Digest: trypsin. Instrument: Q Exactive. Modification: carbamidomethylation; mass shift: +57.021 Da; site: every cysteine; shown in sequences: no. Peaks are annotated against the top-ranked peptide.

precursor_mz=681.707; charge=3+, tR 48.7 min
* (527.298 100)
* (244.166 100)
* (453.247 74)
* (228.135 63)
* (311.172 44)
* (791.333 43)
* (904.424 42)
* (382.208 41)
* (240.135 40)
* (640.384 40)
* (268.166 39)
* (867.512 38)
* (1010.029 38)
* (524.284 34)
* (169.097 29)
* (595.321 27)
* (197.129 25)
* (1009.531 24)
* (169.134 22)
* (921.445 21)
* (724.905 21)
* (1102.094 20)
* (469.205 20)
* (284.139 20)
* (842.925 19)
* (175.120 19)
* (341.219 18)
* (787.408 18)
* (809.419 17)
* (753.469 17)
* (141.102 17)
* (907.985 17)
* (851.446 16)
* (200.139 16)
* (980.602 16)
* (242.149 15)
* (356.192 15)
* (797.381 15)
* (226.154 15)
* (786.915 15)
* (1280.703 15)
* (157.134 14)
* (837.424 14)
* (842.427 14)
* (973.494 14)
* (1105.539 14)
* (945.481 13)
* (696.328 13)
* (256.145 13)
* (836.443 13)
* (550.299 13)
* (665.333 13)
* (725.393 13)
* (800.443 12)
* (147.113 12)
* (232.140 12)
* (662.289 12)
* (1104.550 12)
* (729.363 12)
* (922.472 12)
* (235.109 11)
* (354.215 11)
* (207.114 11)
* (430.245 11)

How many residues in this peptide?
Length: 22 residues.

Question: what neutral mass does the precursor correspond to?
2042.099 Da. Working: subtract the proton mass 1.00728 from the m/z, then multiply by 3.

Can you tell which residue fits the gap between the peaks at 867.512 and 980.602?
The spacing comes out at 113.090. That corresponds to leucine or isoleucine (L/I), residue mass 113.084.

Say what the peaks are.
147.113 = y1+ +K | 244.166 = y2+ +P | 430.245 = y3+ +W | 527.298 = y4+ +P | 640.384 = y5+ +L | 753.469 = y6+ +L | 867.512 = y7+ +N | 980.602 = y8+ +L | 1280.703 = y12+ | 724.905 = y14++ +PA | 240.135 = b3+ +AAP | 311.172 = b4+ +A | 382.208 = b5+ +A | 453.247 = b6+ +A | 524.284 = b7+ +A | 595.321 = b8+ +A | 226.154 = y2-H2O+ | 207.114 = y3-NH3++ | 354.215 = a5+ | 141.102 = AP-CO internal | 169.097 = AP internal | 200.139 = LN-CO internal | 228.135 = LN internal | 256.145 = PW-CO internal | 284.139 = PW internal | 341.219 = LNL internal | 469.205 = PAGGGE internal

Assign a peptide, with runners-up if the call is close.
AAPAAAAAPAGGGELNLLPWPK
Reliability: very strong, 98%

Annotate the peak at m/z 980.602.
The annotation at m/z 980.602 is y8+, which stands for the last 8 residues (LNLLPWPK), charge 1+.

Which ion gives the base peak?
You are looking at y4+ at m/z 527.298, which corresponds to the last 4 residues (PWPK), charge 1+.

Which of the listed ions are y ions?
y1, y2, y3, y4, y5, y6, y7, y8, y12 and y14.

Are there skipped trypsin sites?
No.